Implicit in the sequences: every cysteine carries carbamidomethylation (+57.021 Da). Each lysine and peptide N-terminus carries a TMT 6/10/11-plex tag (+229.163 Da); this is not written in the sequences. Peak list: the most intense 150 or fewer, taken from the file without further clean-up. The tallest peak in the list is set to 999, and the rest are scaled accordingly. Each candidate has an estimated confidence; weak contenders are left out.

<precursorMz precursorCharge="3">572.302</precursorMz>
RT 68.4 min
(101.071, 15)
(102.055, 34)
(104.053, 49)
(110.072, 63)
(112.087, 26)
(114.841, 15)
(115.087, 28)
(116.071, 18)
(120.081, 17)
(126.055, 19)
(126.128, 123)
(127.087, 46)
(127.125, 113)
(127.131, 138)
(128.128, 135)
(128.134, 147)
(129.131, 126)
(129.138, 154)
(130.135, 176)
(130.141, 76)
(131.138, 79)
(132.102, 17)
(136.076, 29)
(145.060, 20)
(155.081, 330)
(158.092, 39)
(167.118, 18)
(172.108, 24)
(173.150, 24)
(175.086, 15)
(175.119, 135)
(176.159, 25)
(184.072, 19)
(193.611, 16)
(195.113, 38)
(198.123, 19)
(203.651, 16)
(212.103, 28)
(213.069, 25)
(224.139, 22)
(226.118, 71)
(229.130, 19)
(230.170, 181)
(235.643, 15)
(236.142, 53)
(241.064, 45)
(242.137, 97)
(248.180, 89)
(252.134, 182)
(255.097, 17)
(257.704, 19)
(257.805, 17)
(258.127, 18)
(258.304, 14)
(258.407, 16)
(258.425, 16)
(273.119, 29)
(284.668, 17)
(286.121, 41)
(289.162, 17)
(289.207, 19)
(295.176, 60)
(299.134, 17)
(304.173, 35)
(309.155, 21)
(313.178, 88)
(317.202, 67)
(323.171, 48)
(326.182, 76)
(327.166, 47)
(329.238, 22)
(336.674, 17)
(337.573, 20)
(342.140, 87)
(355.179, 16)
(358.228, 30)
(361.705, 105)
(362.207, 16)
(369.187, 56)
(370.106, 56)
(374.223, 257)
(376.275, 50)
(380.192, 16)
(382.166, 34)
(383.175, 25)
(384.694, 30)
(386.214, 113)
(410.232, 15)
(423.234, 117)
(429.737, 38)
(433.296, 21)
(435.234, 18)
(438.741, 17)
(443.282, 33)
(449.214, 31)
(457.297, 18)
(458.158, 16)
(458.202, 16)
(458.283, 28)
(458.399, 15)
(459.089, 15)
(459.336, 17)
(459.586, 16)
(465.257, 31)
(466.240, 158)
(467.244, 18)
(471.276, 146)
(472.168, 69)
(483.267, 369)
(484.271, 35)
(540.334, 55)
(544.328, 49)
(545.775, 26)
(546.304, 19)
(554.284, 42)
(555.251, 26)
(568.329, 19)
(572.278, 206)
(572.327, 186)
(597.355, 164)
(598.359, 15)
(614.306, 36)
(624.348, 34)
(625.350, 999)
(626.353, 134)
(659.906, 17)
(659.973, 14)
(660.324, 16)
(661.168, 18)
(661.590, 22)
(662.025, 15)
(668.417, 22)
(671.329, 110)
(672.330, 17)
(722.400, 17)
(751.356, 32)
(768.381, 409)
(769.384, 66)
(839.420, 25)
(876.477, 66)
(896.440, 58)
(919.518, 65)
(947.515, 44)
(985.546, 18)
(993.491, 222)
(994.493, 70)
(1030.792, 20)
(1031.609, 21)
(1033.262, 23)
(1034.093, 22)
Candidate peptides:
#1 SGPPGPPGAPGMPPGGR, probability 99%
Chemical formula: C72[13C]4H120N21[15N]O21S
Theoretical neutral mass: 1713.8824 Da
Backbone bonds with an ion: 15 of 16
From protein: Far upstream element-binding protein 2 (Khsrp, Q3U0V1)
Residues: 396-412
Organism: Mus musculus
Observed mass: 1713.884 Da
Order not fixed by the main ion series: none
Peak labels:
104.053 Imm-M
112.087 Imm-R-NH3
126.128 reporter ion
127.087 internal GP-CO
127.125 reporter ion
127.131 reporter ion
128.128 reporter ion
128.134 reporter ion
129.131 reporter ion
129.138 reporter ion
130.135 reporter ion
130.141 reporter ion
131.138 reporter ion
155.081 internal GP
158.092 y1-NH3
167.118 internal PP-CO
175.119 y1
193.611 y4^2
195.113 internal PP
212.103 internal PGG
226.118 internal PGA
230.170 intact tag
242.137 y5^2
252.134 internal GPP
286.121 internal PGM
289.162 y3
289.207 a1
309.155 internal GPPG
317.202 b1
323.171 internal PPGA
369.187 y4-NH3
374.223 b2
380.192 internal PGAPG
383.175 internal PGMP
384.694 y8^2
386.214 y4
443.282 a3
466.240 y5-NH3
467.244 y5-NH3+i
471.276 b3
483.267 y5
484.271 y5+i
540.334 a4
545.775 y12^2
568.329 b4
597.355 a5
598.359 a5+i
614.306 y6
625.350 b5
626.353 b5+i
671.329 y7
672.330 y7+i
722.400 b6
751.356 y8-NH3
768.381 y8
769.384 y8+i
839.420 y9
876.477 b8
896.440 y10
919.518 a9
947.515 b9
993.491 y11
994.493 y11+i

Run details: The sample analysed here came from Mus musculus. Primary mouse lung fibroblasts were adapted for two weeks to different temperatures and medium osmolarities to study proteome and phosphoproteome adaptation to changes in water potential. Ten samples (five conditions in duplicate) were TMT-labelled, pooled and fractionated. Recorded for this sample: material: primary lung fibroblasts; tmt channels: control, hypoosmotic, hyperosmotic, low temperature, high temperature (duplicates) mixed in one run. Enzyme used for proteolysis: trypsin. Tandem mass spectra were obtained on Q Exactive by means of HCD fragmentation.